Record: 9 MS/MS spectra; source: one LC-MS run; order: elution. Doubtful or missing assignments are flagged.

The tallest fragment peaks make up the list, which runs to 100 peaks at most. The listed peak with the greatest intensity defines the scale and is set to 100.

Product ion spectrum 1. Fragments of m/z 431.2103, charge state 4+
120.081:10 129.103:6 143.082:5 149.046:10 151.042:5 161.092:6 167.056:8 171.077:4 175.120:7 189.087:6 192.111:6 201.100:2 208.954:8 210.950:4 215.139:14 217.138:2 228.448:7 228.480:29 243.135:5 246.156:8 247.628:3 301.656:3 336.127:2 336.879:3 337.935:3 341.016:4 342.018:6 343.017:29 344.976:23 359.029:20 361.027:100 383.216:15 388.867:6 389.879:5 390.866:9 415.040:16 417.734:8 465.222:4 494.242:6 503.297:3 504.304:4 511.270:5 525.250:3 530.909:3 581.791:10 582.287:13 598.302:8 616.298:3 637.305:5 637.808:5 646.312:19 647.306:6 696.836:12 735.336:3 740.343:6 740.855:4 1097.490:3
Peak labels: 646.31 [y11++], 383.22 [y3], 215.14 [a2], 582.29 [y10++ M+1], 696.84 [y12++], 120.08 [imm. F], 581.79 [y10++], 598.30 [y5], 246.16 [y2], 175.12 [y1], 494.24 [y4-NH3], 192.11 [y3++], 740.34 [y13++], 637.81 [y11-H2O++ M+1], 511.27 [y4], 637.31 [y11-H2O++], 243.14 [b2], 247.63 [y4-NH3++]
Plausible peptides:
- LESTESRSSFSQHAR | 99%

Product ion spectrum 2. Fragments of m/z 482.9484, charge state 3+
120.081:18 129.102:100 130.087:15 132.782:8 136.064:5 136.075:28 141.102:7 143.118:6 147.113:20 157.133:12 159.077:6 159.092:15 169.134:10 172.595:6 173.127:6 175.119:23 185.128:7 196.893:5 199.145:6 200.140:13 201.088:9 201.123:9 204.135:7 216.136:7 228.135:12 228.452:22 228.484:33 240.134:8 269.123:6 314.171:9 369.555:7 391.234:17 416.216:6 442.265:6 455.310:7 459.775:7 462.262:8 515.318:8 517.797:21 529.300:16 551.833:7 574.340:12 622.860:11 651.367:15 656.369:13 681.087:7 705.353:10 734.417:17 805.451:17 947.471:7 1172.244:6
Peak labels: 129.10 [y1-H2O], 147.11 [y1], 120.08 [imm. F], 805.45 [y7], 391.23 [y3], 734.42 [y6], 529.30 [b5], 130.09 [y1-NH3], 314.17 [int EAL], 216.14 [b2], 459.78 [y8++], 551.83 [y10++], 416.22 [b4], 442.27 [int KEAL]
Plausible peptides:
- SKEALLASQKPFK | 99%

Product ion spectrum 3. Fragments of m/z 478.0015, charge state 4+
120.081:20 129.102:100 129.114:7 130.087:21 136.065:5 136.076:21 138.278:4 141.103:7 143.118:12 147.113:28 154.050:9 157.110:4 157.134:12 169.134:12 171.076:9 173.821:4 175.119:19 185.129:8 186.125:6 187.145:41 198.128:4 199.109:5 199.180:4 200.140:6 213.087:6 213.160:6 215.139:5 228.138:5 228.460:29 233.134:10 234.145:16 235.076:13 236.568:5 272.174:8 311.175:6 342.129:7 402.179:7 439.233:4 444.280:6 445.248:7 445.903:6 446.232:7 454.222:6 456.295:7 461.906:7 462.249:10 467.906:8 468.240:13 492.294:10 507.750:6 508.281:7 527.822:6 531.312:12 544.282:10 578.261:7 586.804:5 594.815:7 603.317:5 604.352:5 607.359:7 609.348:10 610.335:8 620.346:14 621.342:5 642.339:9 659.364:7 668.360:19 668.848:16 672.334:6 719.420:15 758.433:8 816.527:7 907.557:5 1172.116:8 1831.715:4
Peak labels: 129.10 [y1-H2O], 147.11 [y1], 130.09 [y1-NH3], 668.36 [y12++], 234.15 [y2], 531.31 [y5], 233.13 [a2], 642.34 [y6-NH3], 758.43 [y7], 607.36 [b6-CH4SO], 659.36 [y6], 444.28 [y4], 507.75 [b9++], 445.90 [y12+++]
Plausible peptides:
- M(ox)LNAKPEDVHVQSPLSK | 99%

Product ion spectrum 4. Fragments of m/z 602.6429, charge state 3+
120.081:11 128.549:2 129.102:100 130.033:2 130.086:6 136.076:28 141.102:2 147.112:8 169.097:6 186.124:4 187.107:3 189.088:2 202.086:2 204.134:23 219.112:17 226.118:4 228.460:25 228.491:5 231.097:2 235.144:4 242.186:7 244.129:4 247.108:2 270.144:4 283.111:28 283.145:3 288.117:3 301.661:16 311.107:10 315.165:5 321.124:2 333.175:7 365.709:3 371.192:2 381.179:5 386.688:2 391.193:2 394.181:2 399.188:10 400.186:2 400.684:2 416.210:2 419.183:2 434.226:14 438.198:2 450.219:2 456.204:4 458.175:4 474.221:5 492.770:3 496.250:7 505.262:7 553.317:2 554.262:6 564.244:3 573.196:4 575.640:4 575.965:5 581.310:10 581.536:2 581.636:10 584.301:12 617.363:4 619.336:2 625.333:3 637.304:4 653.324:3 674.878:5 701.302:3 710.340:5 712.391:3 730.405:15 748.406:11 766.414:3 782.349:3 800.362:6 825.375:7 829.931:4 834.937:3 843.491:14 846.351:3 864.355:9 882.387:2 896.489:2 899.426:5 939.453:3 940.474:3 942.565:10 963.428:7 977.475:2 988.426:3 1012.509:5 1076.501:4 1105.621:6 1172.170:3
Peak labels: 129.10 [y1-H2O], 136.08 [imm. Y], 283.11 [a2], 204.13 [y2], 301.66 [y6++], 730.41 [y7], 843.49 [y8], 434.23 [y4], 584.30 [y6-H2O], 120.08 [imm. F], 748.41 [y13++], 311.11 [b2], 581.31 [parent-CH4SO+++], 942.57 [y9], 399.19 [int PATE], 864.36 [b6], 147.11 [y1], 333.18 [y3], 963.43 [b7], 242.19 [int LK], 505.26 [y5], 800.36 [b6-CH4SO], 554.26 [int YFDK], 1105.62 [y10], 169.10 [int PA], 130.09 [y1-NH3], 315.17 [y3-H2O], 899.43 [b7-CH4SO], 1012.51 [b8-CH4SO], 674.88 [y12++], 458.18 [b3], 270.14 [int PAT], 186.12 [y2-H2O], 829.93 [y14++], 573.20 [b4], 1076.50 [b8], 617.36 [y11++], 244.13 [y5-H2O++], 187.11 [y2-NH3], 701.30 [b5], 365.71 [y7++], 846.35 [b6-H2O], 288.12 [int TEG], 712.39 [y7-H2O], 247.11 [b2-CH4SO], 231.10 [int TE], 416.21 [y4-H2O], 553.32 [y10++], 141.10 [int PA-CO]
Plausible peptides:
- M(ox)YFDKYVLKPATEGK | 99%

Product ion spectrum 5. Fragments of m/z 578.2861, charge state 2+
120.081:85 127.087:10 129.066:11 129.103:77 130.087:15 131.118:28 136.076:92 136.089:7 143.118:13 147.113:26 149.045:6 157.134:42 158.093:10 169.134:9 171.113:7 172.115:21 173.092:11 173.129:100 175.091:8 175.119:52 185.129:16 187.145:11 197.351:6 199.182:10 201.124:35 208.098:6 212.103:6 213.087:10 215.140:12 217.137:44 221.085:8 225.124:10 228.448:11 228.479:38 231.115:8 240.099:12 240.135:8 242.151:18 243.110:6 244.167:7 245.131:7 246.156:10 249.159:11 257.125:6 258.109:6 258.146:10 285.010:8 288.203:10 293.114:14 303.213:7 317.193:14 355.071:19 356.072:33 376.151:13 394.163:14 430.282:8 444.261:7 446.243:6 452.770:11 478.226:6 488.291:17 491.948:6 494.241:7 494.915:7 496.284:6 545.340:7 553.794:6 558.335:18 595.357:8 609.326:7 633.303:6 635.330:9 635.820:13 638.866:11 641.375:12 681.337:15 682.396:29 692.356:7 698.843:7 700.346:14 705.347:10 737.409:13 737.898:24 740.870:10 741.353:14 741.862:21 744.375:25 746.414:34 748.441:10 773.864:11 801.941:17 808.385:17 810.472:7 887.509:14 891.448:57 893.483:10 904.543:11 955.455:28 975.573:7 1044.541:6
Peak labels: 173.13 [a2], 120.08 [imm. F], 891.45 [y8-CH4SO], 175.12 [y1], 201.12 [b2], 955.46 [y8], 558.34 [y5], 808.39 [y7], 317.19 [y3], 641.38 [y6-CH4SO], 246.16 [y2], 158.09 [y1-NH3], 430.28 [y4], 478.23 [y8++]
Plausible peptides:
- TVFCM(ox)QLAAR | 99%

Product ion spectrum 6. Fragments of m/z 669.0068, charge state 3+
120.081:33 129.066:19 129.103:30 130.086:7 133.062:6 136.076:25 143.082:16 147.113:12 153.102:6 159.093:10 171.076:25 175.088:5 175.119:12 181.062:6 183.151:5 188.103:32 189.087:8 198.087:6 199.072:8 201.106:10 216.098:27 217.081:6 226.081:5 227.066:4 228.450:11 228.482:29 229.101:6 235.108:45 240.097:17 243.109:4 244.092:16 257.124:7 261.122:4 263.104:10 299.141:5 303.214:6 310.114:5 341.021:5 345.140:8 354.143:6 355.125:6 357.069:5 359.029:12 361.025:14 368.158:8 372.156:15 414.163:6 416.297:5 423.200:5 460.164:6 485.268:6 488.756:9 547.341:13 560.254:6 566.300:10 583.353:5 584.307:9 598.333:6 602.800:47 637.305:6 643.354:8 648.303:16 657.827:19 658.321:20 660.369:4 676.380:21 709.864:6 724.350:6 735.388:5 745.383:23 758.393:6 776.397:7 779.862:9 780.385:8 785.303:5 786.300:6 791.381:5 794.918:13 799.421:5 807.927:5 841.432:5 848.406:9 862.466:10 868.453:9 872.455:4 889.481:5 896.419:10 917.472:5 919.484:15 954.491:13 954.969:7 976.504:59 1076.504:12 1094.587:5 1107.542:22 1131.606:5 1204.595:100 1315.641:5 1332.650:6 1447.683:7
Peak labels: 235.11 [a2], 120.08 [imm. F], 129.10 [y1-H2O], 648.30 [y5], 147.11 [y1], 566.30 [y9++], 263.10 [b2], 584.31 [y5-CH4SO], 130.09 [y1-NH3], 776.40 [y6], 758.39 [y6-H2O], 807.93 [y13++], 735.39 [y12-NH3++], 1131.61 [y9], 889.48 [y7], 799.42 [y13-NH3++], 872.46 [y7-NH3]
Plausible peptides:
- DFQQQQVLELKPM(ox)EQK | 90%
Likely co-fragmented peptide: NTSEQDQPMGGWEMIRK, 3+, precursor 669.64. Ions: 216.10 [b2], 303.21 [y2], 416.30 [y3], 547.34 [y4], 676.38 [y5], 862.47 [y6], 919.48 [y7], 976.50 [y8], 1107.54 [y9], 1204.60 [y10], 1332.65 [y11], 1447.68 [y12]

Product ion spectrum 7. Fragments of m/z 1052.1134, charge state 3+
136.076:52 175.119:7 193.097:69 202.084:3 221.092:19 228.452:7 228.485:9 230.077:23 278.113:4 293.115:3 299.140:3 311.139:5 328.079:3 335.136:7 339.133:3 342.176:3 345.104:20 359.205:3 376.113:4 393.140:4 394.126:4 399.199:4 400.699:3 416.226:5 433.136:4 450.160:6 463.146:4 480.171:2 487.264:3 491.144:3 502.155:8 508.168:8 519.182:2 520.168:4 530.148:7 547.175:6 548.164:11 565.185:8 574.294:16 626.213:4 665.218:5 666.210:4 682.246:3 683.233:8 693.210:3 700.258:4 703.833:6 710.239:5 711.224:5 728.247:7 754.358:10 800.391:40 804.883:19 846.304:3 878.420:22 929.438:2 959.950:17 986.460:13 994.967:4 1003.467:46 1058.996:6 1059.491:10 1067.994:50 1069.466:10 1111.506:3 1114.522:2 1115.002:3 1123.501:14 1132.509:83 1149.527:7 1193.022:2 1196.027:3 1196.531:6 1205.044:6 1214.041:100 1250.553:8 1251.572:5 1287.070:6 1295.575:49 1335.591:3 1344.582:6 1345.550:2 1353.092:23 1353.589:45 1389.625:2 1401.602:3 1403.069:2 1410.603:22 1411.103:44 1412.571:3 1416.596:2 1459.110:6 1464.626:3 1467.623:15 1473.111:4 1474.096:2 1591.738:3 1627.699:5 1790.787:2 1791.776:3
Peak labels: 1214.04 [y21++], 1132.51 [y20++], 193.10 [a2], 136.08 [imm. Y], 1067.99 [y19++], 1295.58 [y22++], 1003.47 [y18++], 1353.59 [y23++ M+1], 1411.10 [y24++ M+1], 800.39 [y8], 1353.09 [y23++], 230.08 [int ND], 878.42 [y16++], 1410.60 [y24++], 345.10 [int NDD], 221.09 [b2], 804.88 [y15++], 959.95 [y17++], 574.29 [y6], 1467.62 [y25++], 1123.50 [y20-H2O++], 986.46 [y10], 548.16 [b5-NH3], 754.36 [y14++], 565.19 [b5], 508.17 [int YNDD], 1250.55 [y12], 335.14 [b3], 1149.53 [y11], 175.12 [y1], 728.25 [b6], 1205.04 [y21-H2O++], 450.16 [b4], 1287.07 [y22-NH3++], 547.18 [b5-H2O], 1459.11 [y25-NH3++], 703.83 [y13++], 1344.58 [y23-NH3++], 711.22 [b6-NH3], 416.23 [y4], 710.24 [b6-H2O], 311.14 [int YF], 393.14 [int YND], 700.26 [a6], 278.11 [int YN], 394.13 [int DDY], 433.14 [b4-NH3], 399.20 [y4-NH3], 400.70 [y8++], 1401.60 [y24-H2O++], 293.12 [int YE], 1591.74 [y15-NH3], 359.21 [y3], 487.26 [y5], 202.08 [int ND-CO], 342.18 [y3-NH3], 929.44 [y9]
Plausible peptides:
- GYNDDYYEESYFTTRTYGEPESAGPSR | 99%

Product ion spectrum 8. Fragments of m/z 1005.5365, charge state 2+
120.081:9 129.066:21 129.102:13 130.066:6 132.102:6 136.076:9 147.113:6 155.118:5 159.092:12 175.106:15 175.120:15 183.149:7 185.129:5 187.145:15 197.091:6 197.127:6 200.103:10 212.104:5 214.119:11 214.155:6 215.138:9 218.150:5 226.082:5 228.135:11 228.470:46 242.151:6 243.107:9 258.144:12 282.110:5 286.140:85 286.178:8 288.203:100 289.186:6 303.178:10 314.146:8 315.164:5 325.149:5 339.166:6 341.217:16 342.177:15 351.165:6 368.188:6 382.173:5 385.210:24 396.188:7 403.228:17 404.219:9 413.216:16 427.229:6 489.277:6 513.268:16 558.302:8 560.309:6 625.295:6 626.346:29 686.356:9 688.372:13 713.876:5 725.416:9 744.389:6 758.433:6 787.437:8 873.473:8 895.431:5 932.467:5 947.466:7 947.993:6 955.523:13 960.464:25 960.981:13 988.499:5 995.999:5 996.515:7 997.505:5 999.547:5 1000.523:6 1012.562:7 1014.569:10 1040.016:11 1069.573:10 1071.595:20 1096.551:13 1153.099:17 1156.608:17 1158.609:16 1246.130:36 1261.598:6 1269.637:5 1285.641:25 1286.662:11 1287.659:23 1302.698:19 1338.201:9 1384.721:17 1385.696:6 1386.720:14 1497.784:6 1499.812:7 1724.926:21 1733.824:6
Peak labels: 626.35 [b6], 385.21 [b4], 1384.72 [y13], 513.27 [b5], 129.10 [y1-H2O], 787.44 [y8], 996.52 [parent-H2O++], 1497.78 [y14], 147.11 [y1], 289.19 [y3], 218.15 [y2], 997.51 [y10-H2O], 932.47 [b18++]
Plausible peptides:
- SLSPQLLQQMPSKPEGAAK | 65%
- REQPKGRPSLTGENLEAK | 20%

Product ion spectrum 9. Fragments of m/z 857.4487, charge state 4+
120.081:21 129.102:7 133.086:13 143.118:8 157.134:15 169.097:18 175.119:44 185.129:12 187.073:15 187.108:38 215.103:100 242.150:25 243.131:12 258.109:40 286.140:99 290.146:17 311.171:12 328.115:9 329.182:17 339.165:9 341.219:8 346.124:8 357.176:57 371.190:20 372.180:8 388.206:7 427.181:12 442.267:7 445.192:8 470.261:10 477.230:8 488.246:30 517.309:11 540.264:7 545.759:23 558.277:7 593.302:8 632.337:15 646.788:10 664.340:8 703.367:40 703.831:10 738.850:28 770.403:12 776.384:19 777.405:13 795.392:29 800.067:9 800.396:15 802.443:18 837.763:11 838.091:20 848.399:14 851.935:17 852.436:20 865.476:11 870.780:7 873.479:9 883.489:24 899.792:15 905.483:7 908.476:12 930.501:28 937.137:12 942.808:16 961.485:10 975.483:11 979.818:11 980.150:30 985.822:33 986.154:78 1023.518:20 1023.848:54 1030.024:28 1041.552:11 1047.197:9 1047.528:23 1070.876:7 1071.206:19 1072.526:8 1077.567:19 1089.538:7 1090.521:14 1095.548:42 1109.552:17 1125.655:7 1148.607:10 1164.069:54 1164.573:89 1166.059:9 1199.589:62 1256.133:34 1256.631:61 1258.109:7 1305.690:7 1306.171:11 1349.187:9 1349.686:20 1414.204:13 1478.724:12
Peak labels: 175.12 [y1], 1095.55 [y21-H2O++], 703.37 [y6], 930.50 [y9], 883.49 [b9], 120.08 [imm. F], 371.19 [b4], 1077.57 [y10], 802.44 [y7], 632.34 [y5], 157.13 [a2], 770.40 [b8], 185.13 [b2], 517.31 [y4], 865.48 [b9-H2O], 1148.61 [y11], 873.48 [y8]
Plausible peptides:
- LAEGTGLQIPPAAQQALQM(ox)SGSLAFGAVADLQTR | 90%

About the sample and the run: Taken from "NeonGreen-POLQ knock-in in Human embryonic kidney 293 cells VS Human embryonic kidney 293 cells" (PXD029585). The sample derives from Homo sapiens. Experimental condition: strain: HEK-293T; material: nuclear extract; extract: mNeonGreen-Trap immunoprecipitation. enzyme=trypsin. Instrument used: Orbitrap Exploris 480. Fragmentation used: HCD.